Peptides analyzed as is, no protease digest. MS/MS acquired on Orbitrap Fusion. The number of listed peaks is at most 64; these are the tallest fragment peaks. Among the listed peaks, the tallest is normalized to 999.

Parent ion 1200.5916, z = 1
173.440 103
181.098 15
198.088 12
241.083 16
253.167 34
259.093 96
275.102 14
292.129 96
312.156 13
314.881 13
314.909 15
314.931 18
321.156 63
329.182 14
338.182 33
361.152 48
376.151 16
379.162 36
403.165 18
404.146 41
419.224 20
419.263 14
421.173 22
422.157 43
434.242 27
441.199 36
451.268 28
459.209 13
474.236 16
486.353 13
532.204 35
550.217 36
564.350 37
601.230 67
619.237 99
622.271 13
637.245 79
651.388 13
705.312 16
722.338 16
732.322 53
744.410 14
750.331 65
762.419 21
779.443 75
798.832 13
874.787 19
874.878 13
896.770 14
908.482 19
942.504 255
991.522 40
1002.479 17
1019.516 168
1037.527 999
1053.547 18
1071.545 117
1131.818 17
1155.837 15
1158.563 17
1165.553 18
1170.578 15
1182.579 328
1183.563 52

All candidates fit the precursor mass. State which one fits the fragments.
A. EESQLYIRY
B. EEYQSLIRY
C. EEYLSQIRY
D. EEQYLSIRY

Candidate B.

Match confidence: almost certain, 99%
What each peak is:
  1182.579 prec-H2O
  942.504 y7
  1019.516 b8
  1071.545 y8
  619.237 b5-H2O
  259.093 b2
  292.129 internal-YQ
  637.245 b5
  779.443 y6
  750.331 b6
  732.322 b6-H2O
  1183.563 prec-NH3
  361.152 internal-YQS-H2O
  422.157 b3
  991.522 a8
  564.350 y4
  379.162 internal-YQS
  550.217 b4
  532.204 b4-H2O
  338.182 y2
  451.268 y3
  421.173 internal-EYQ
  762.419 y6-NH3
  403.165 internal-EYQ-H2O
  1053.547 y8-H2O
  1002.479 b8-NH3
  722.338 a6
  329.182 internal-QSL
  651.388 y5